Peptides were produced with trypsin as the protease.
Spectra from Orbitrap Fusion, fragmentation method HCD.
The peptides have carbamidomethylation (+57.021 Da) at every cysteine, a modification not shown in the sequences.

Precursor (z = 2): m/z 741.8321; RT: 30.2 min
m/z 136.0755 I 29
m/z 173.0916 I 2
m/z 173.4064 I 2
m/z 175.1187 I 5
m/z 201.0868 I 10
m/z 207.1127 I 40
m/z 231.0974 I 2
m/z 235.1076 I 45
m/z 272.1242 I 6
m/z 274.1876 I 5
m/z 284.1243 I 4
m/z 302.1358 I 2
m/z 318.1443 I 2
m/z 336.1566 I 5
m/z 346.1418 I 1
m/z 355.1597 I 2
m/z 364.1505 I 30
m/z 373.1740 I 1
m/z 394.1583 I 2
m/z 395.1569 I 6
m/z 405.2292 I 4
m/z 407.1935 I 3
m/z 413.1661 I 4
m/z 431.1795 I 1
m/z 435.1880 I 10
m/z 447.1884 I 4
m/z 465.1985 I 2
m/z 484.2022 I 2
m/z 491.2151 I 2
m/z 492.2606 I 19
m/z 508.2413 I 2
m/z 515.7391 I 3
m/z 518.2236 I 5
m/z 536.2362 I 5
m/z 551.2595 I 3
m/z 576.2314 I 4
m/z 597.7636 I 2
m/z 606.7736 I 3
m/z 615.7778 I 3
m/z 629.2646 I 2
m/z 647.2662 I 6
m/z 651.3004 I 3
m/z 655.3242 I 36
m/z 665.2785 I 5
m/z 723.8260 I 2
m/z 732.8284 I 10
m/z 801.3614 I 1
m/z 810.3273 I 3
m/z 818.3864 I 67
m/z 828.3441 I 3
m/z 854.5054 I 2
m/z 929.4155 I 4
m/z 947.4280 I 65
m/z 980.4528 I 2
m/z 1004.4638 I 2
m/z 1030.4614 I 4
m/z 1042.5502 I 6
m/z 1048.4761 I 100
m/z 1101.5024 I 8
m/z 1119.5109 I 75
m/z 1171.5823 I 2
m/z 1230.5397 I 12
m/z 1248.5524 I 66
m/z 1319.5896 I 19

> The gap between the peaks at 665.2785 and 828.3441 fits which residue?
The two peaks differ by 163.0656; this matches tyrosine (Y), residue mass 163.0633.

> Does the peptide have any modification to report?
No, nothing to report.

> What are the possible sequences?
YAEATEYYSMVR
Match probability: 0.99

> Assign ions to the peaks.
- Imm-Y, 136.0755
- internal-AT, 173.0916
- y1, 175.1187
- internal-AE, 201.0868
- a2, 207.1127
- internal-TE, 231.0974
- b2, 235.1076
- internal-AEA, 272.1242
- y2, 274.1876
- internal-EAT-H2O, 284.1243
- internal-EAT, 302.1358
- a3, 336.1566
- b3-H2O, 346.1418
- b3, 364.1505
- internal-AEAT, 373.1740
- internal-TEY, 394.1583
- y3, 405.2292
- a4, 407.1935
- internal-EATE, 431.1795
- b4, 435.1880
- internal-ATEY, 465.1985
- y4, 492.2606
- a5, 508.2413
- y8-H2O^2, 515.7391
- b5-H2O, 518.2236
- b5, 536.2362
- y9-H2O^2, 551.2595
- y10-H2O^2, 615.7778
- b6-H2O, 647.2662
- y11-H2O^2, 651.3004
- y5, 655.3242
- b6, 665.2785
- parent-H2O^2, 732.8284
- y6-NH3, 801.3614
- b7-H2O, 810.3273
- y6, 818.3864
- b7, 828.3441
- y7-H2O, 929.4155
- y7, 947.4280
- y8-H2O, 1030.4614
- y8, 1048.4761
- y9-H2O, 1101.5024
- y9, 1119.5109
- y10-H2O, 1230.5397
- y10, 1248.5524
- y11, 1319.5896

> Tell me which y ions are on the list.
y1, y2, y3, y4, y5, y6, y7, y8, y9, y10 and y11.

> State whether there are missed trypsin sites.
No.